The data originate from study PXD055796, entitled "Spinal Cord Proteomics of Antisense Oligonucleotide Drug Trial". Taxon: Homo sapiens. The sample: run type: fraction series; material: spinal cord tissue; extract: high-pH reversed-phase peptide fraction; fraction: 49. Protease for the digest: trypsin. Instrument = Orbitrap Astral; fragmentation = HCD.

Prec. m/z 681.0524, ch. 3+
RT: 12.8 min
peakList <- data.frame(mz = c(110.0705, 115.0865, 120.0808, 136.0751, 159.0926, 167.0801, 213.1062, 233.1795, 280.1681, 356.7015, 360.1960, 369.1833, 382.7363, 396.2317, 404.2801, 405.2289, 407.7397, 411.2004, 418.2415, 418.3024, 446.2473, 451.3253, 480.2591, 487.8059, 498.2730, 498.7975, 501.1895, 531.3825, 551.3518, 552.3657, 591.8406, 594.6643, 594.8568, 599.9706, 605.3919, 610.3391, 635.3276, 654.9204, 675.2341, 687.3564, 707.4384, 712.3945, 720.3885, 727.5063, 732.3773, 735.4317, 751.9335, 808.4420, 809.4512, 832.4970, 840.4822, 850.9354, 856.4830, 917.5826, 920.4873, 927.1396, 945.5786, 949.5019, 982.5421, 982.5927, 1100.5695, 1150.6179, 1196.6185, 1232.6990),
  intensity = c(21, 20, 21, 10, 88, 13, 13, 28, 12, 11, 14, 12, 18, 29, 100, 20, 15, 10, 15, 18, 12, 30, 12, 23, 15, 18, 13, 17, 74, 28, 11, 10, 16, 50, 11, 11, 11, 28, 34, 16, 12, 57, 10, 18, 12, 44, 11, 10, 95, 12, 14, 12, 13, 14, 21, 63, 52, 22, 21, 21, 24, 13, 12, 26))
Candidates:
1. (+304.21)-VFPSPLWTPC(+57.02)TK(+304.21), probability 99%
Calculated monoisotopic mass: 2040.1364 Da; Backbone bonds with an ion: 9 of 11; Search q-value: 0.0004; Species: Homo sapiens
Annotation: Imm-F 120.08; Imm-W 159.09; y3^2 356.70; y4-H2O^2 396.23; b1 404.28; y4^2 405.23; y1 451.33; PLWT internal 498.27; b2 551.35; y2 552.37; a4 707.44; y3 712.39; b4 735.43; y4 809.45; b5 832.50; a6 917.58; b6 945.58; b8 1232.70